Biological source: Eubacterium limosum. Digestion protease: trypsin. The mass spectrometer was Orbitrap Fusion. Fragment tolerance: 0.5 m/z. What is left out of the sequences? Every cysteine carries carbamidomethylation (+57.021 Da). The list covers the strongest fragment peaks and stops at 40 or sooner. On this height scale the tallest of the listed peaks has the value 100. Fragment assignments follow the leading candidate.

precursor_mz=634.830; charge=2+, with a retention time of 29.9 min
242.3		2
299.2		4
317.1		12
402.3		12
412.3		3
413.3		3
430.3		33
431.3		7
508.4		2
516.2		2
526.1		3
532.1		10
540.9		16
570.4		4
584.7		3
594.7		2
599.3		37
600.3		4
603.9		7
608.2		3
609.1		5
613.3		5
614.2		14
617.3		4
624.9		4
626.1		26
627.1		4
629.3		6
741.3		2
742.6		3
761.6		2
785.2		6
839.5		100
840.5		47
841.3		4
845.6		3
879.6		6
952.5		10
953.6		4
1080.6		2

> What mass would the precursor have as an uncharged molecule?
Multiplying (m/z − 1.00728) by 2 gives a neutral mass of 1267.645 Da.

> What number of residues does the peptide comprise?
Residue count: 11.

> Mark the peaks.
299.2 b3-H2O
317.1 b3
402.3 a4
412.3 b4-H2O
413.3 b4-NH3
430.3 b4
431.3 b4 isotope
508.4 y4
532.1 y9-H2O^2
540.9 y9^2
626.1 p-H2O^2
742.6 y6
761.6 b7
839.5 y7
840.5 y7 isotope
952.5 y8
953.6 y8 isotope
1080.6 y9

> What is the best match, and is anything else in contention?
TSQIPYADFVK
Chance of being right: 0.99

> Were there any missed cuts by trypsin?
Missed cleavages: none.

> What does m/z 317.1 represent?
The annotation at m/z 317.1 is b3, which stands for the first 3 residues (TSQ), charge 1+.